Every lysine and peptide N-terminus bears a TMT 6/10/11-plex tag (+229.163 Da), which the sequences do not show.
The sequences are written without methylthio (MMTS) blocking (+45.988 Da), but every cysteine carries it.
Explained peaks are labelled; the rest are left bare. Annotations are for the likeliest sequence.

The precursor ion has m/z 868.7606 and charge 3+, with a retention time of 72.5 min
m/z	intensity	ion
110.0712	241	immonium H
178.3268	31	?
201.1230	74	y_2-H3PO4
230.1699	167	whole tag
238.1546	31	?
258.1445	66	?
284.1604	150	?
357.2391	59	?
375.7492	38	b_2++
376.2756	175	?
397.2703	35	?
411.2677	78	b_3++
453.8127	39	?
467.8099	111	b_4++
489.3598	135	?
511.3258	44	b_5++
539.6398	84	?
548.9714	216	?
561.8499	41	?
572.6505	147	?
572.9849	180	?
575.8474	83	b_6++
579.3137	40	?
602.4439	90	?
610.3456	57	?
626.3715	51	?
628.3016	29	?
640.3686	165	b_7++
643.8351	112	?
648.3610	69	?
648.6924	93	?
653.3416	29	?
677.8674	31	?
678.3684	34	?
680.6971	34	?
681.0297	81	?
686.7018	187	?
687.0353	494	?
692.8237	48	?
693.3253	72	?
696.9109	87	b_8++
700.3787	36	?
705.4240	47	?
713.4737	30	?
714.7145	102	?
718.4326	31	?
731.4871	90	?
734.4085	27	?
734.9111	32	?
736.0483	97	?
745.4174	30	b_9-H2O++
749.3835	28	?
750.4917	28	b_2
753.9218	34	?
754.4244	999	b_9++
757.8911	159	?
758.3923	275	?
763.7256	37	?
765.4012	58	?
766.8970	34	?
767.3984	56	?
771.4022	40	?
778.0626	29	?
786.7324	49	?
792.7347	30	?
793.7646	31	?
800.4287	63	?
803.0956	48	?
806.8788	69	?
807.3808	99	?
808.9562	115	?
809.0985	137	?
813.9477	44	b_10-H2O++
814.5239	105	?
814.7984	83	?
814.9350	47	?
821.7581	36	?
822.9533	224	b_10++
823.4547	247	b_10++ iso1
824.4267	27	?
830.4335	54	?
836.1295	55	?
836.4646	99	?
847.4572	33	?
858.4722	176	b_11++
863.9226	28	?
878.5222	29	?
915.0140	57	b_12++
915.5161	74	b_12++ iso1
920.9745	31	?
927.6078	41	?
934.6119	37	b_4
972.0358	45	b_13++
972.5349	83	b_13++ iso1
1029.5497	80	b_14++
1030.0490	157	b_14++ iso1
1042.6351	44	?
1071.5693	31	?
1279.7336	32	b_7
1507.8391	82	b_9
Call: YKAISEELDHALNDM(ox)TS(ph)I
Match confidence: more likely than not, 70%
Close rivals: YKAISEELDHALNDM(ox)T(ph)SI [less likely, 25%]
Species: Mus musculus

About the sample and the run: This sample is of Mus musculus origin. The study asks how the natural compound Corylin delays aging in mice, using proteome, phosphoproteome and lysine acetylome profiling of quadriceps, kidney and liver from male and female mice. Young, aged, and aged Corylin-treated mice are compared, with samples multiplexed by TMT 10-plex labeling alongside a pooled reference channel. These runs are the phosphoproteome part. Conditions of this sample: strain: C57BL/6J; material: quadriceps muscle; extract: TiO2 phosphopeptide enrichment (acetyl-lysine flow-through); sex: male; mixed groups: young, aged, aged + Corylin, pooled reference. For digestion, trypsin was used. Acquired on Orbitrap Fusion Lumos.